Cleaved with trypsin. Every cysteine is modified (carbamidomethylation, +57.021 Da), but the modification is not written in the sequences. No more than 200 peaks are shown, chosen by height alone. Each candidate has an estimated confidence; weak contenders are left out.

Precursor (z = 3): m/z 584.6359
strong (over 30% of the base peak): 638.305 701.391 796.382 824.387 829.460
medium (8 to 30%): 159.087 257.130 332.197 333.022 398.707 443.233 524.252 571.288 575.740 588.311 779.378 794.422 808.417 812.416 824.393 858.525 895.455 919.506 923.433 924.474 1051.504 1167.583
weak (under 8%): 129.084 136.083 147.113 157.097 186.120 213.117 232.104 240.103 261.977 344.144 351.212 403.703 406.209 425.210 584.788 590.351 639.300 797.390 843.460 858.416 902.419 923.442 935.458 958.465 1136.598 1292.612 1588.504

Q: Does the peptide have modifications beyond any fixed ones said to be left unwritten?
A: No, none to report.

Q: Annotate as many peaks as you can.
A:
y(1)+ +K	147.11
y(3)+ +QG	332.20
y(5)+ +QQ	588.31
y(6)+ +L	701.39
y(7)+ +Q	829.46
b(4)+	524.25
b(6)+ +GG	638.31
b(7)+ +W	824.39
b(8)+ +V	923.44
b(9)+ +Q	1051.50
y(4)-NH3+	443.23
y(5)-NH3+	571.29
y(7)-NH3+	812.42
a(8)+	895.46

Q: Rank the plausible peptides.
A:
  RFGYGGWVQLQQQGK [0.99]

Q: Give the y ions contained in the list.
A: y1, y3, y5, y6 and y7.

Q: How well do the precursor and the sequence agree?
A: By calculation the m/z is 584.6374, which means an error of -2.5 ppm.

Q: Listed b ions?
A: b4, b6, b7, b8 and b9.